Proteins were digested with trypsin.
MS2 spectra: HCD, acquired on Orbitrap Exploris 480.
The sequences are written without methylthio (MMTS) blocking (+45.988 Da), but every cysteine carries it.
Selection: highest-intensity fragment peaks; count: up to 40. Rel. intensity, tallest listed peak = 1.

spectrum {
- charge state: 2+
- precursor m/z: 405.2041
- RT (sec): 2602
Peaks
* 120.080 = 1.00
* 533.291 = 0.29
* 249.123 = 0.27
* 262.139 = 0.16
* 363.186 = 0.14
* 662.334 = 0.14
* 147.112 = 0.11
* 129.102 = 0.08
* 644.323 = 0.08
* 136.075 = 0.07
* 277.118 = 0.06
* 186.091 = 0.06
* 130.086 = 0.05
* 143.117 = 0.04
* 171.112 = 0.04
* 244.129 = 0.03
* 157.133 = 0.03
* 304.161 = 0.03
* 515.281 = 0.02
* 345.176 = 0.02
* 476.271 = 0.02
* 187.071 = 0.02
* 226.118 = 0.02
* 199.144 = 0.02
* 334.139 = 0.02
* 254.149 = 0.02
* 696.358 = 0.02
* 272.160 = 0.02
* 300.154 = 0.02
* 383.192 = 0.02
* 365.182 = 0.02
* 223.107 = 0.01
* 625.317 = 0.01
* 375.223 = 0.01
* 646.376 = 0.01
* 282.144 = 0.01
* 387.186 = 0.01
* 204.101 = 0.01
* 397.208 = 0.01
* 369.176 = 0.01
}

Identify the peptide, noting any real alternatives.
FEGLTDK
Match confidence: very strong

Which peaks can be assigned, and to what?
y1+	147.11
y2+	262.14
y3+	363.19
y4+	476.27
y5+	533.29
y6+	662.33
b2+	277.12
b3+	334.14
y1-H2O+	129.10
y1-NH3+	130.09
y2-H2O+	244.13
y3-H2O+	345.18
y5-H2O+	515.28
y6-H2O+	644.32
a2+	249.12
int(GL-CO)	143.12
int(GL)	171.11
int(EG)	187.07
int(EGL-H2O)	282.14
int(EGL)	300.15
int(GLTD)	387.19
immonium F	120.08
Looks chimeric with: LASYLDK (2+, m/z 405.22): b3+ 272.16, y3+ 375.22, y5+ 625.32, y6+ 696.36